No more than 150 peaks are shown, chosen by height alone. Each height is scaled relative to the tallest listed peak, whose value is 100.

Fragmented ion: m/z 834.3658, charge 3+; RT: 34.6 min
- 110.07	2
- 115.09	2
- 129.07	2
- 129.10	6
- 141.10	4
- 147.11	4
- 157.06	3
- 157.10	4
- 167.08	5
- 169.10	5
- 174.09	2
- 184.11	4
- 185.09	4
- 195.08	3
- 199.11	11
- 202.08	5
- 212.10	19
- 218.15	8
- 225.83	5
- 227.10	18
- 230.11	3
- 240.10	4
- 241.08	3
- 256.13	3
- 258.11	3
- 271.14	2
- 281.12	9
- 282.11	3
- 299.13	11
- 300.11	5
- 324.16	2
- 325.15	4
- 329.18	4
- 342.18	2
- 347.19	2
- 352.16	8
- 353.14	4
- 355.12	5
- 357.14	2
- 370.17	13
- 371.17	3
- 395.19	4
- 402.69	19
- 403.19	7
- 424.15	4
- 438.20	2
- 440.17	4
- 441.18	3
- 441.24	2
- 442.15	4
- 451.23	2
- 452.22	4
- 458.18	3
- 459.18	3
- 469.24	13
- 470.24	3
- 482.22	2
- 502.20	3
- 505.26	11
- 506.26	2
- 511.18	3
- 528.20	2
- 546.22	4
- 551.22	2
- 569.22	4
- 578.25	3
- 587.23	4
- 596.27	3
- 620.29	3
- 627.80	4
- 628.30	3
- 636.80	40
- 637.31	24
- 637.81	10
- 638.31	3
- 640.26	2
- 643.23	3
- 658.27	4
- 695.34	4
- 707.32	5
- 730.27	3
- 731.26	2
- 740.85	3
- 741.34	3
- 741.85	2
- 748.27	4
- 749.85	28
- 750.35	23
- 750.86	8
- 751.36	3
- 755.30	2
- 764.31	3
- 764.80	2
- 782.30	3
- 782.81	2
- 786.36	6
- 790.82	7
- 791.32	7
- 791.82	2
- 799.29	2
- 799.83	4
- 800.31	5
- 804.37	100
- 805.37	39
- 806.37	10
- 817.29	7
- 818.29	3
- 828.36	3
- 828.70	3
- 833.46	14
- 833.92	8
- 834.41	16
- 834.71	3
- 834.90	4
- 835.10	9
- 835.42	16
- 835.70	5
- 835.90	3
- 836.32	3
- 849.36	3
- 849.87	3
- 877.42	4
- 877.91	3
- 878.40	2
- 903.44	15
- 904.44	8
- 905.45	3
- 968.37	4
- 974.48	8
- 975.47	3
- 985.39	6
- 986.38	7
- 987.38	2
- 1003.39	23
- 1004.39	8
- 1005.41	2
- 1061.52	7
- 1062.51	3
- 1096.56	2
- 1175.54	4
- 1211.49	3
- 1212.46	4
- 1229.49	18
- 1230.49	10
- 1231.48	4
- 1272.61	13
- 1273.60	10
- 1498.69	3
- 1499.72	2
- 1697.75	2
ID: QENSSN(deam)SSPAPEPNSAVPSDGTEAK
Confidence: fairly confident
Elemental formula: C100H157N29O46 | Theoretical neutral mass: 2500.0837 Da | Mass error: -3.3 ppm | Share of listed intensity explained: 74% | Protein's organism: Homo sapiens | Observed mass: 2500.076 Da
Annotated peaks: 129.10 y1-H2O, 141.10 int(PA-CO), 147.11 y1, 157.10 int(SP-CO), 167.08 int(SP-H2O), 169.10 int(PA), 174.09 int(NS-CO), 184.11 int(PN-CO), 185.09 int(SP), 199.11 int(PE-CO), 202.08 int(NS), 212.10 int(PN), 218.15 y2, 227.10 int(PE), 230.11 a2, 240.10 b2-H2O, 241.08 b2-NH3, 256.13 int(SPA), 258.11 b2, 281.12 int(PNS-H2O), 299.13 int(PNS), 329.18 y3-H2O, 347.19 y3, 357.14 int(PSDG), 370.17 int(PNSA), 371.17 int(PNSA)+i, 395.19 int(PAPE), 402.69 y8(2+), 403.19 y8(2+)+i, 438.20 int(PEPN), 442.15 b4-NH3, 458.18 int(PSDGT), 459.18 b4, 469.24 int(PNSAV), 470.24 int(PNSAV)+i, 505.26 y5, 506.26 y5+i, 528.20 b5-H2O, 546.22 b5, 587.23 int(PSDGTE), 596.27 int(PEPNSA), 620.29 y6, 627.80 y13-H2O(2+), 628.30 y13-H2O(2+)+i, 636.80 y13(2+), 637.31 y13(2+)+i, 637.81 y13(2+)+2i, 638.31 y13(2+)+3i, 643.23 b6-H2O, 707.32 y7, 730.27 b7-H2O, 740.85 y15-H2O(2+), 741.34 y15-H2O(2+)+i, 741.85 y15-H2O(2+)+2i, 748.27 b7, 749.85 y15(2+), 750.35 y15(2+)+i, 750.86 y15(2+)+2i, 751.36 y15(2+)+3i, 786.36 y8-H2O, 804.37 y8, 805.37 y8+i, 806.37 y8+2i, 817.29 b8-H2O, 818.29 b8-H2O+i, 828.36 parent-H2O(3+), 828.70 parent-H2O(3+)+i, 877.42 y18(2+), 877.91 y18(2+)+i, 903.44 y9, 904.44 y9+i, 905.45 y9+2i, 974.48 y10, 985.39 b10-H2O, 1003.39 b10, 1004.39 b10+i, 1061.52 y11, 1062.51 y11+i, 1175.54 y12, 1212.46 b12-NH3, 1229.49 b12, 1230.49 b12+i, 1231.48 b12+2i, 1272.61 y13, 1273.60 y13+i, 1498.69 y15

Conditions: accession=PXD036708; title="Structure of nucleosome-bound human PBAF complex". Sampled organism(s): Homo sapiens. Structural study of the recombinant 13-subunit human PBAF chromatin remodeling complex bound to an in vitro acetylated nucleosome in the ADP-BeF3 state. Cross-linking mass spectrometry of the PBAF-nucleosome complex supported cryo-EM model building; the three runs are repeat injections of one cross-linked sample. Sample details: strain: Expi293F; material: purified recombinant PBAF complex bound to acetylated nucleosome; treatment: DSS cross-linking with ADP-BeF3. Proteolysis: trypsin. Instrument used: Q Exactive. Fragmentation used: HCD.